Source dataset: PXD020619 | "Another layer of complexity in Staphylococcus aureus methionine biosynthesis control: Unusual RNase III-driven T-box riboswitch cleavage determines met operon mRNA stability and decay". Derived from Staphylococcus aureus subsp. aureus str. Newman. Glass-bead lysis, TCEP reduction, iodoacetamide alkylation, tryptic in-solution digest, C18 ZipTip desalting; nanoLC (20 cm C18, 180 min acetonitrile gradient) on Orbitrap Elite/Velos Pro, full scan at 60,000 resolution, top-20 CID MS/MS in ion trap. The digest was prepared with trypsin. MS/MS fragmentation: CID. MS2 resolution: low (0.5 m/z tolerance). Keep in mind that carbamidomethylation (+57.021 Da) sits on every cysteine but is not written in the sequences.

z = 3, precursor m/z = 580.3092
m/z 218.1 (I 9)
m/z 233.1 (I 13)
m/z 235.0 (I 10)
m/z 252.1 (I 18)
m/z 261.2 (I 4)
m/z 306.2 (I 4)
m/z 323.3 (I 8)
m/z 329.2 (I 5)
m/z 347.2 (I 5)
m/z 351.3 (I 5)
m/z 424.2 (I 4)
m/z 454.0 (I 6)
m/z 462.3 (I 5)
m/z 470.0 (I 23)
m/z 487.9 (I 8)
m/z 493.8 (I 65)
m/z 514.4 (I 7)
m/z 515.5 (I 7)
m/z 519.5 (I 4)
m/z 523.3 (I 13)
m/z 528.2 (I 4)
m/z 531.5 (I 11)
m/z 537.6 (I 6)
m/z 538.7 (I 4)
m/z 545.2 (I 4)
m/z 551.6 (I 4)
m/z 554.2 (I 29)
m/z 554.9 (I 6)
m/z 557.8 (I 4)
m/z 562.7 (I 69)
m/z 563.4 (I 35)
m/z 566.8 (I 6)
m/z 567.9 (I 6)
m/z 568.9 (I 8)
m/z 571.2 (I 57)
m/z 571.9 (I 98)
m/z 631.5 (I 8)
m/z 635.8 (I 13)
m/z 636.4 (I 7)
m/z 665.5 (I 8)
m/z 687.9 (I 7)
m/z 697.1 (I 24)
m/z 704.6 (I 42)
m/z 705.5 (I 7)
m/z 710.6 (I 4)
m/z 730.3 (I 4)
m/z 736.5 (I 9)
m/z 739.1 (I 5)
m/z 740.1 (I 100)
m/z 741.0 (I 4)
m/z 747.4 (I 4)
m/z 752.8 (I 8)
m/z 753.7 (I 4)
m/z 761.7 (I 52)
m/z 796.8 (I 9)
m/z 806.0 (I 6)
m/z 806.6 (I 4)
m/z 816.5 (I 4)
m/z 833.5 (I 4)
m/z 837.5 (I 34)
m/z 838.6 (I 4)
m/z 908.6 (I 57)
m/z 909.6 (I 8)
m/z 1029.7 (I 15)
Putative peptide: FIAHIKPVQNEDEAK
Probability correct: 99%
Modified residues: none
Monoisotopic mass: 1737.9050 Da
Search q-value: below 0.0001
Source protein: Uncharacterized protein (NWMN_0717, A0A0H3KF48)
Protein positions: 23-37
Peak identities: 218.1 is y2; 347.2 is y3; 462.3 is y4; 833.5 is y7; 1029.7 is y9; 515.5 is y9++; 635.8 is y11++; 704.6 is y12++; 470.0 is y12+++; 740.1 is y13++; 493.8 is y13+++; 531.5 is y14+++; 261.2 is b2; 235.0 is b4++; 710.6 is b6; 454.0 is b8++; 697.1 is b12++; 761.7 is b13++; 329.2 is y3-H2O; 233.1 is a2; 796.8 is y14++ or b14++